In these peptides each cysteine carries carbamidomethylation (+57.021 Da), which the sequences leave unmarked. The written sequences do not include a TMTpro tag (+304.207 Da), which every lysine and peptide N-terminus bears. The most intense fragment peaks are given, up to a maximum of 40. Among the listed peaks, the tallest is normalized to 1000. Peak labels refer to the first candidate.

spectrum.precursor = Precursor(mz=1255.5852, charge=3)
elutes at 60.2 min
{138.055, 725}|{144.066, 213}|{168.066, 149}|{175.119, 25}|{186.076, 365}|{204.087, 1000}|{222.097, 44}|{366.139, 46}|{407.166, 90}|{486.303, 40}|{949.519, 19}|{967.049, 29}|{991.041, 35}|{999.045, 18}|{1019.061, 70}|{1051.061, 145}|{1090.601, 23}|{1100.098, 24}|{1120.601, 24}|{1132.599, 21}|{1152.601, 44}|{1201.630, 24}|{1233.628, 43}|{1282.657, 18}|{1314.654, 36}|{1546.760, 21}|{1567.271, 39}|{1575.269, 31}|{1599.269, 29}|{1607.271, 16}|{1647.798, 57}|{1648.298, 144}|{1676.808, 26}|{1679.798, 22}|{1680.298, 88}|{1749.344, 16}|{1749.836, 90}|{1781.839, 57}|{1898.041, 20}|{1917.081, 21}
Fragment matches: 175.119 [y1 +R], 486.303 [y4 +PTL], 1152.601 [b8], 138.055 [oxonium HexNAc fragment], 144.066 [oxonium HexNAc fragment], 168.066 [oxonium HexNAc-2H2O], 186.076 [oxonium HexNAc-H2O], 204.087 [oxonium HexNAc], 366.139 [oxonium HexHexNAc], 949.519 [Y0(2+)], 1051.061 [Y1(2+)], 1233.628 [Y3(2+)], 1314.654 [Y4(2+)], 1898.041 [Y0]
Proposed sequence: M[+15.9949]IENGSLSFLPTLR with an N-glycan of about 1867 Da, composition not settled
Conf.: 90%
Alternatives: none close
Observed mass: 3763.734 Da

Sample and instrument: The biological source of the sample is Homo sapiens. Proteins were cut into peptides with trypsin. Instrument: Orbitrap Ascend; fragmentation: HCD.